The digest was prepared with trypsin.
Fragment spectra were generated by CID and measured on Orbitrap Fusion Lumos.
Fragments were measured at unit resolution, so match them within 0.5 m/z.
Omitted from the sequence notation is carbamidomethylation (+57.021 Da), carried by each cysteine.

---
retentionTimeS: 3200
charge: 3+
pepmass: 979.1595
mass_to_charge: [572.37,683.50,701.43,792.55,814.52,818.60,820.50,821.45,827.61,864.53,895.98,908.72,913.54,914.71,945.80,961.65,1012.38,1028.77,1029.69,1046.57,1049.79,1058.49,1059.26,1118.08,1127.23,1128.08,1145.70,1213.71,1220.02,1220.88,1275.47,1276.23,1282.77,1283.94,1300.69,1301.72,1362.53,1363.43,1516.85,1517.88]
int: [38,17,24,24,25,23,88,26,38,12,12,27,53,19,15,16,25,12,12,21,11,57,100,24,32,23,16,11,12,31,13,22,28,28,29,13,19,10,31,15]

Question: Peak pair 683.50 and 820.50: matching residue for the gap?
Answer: Observed difference: 137.00. Matching residue: histidine (H). Residue mass: 137.06.

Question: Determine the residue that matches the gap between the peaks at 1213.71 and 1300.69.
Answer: Taking the difference yields 86.98, in agreement with serine (S), residue mass 87.03.

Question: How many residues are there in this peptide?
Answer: It contains 25 residues.

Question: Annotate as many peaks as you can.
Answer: y4 at 572.37; y5 +E at 701.43; y6 +L at 814.52; y7 +V at 913.54; y10 +GQD at 1213.71; y11 +S at 1300.69; y13 +SE at 1516.85; y14 2+ +H at 827.61; y15 2+ +H at 895.98; y18 2+ +PEV at 1058.49; y19 2+ +H at 1127.23; y20 2+ +W at 1220.02; y23 2+ +GVQ at 1362.53; y23 3+ at 908.72; b6 at 683.50; b7 +H at 820.50; b9 +PE at 1046.57; b10 +V at 1145.70; b11 +H at 1282.77; b18 2+ at 1012.38; y18-H2O 2+ at 1049.79; b14 2+ or y14-H2O 2+ at 818.60; y16 2+ or b17-H2O 2+ at 945.80; b20 2+ or y19-H2O 2+ at 1118.08; b7 isotope at 821.45; y7 isotope at 914.71; y11 isotope at 1301.72; y13 isotope at 1517.88

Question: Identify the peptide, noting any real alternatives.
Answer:
1) LVGVQWHPEVHHSESGQDVLEHFLR | confident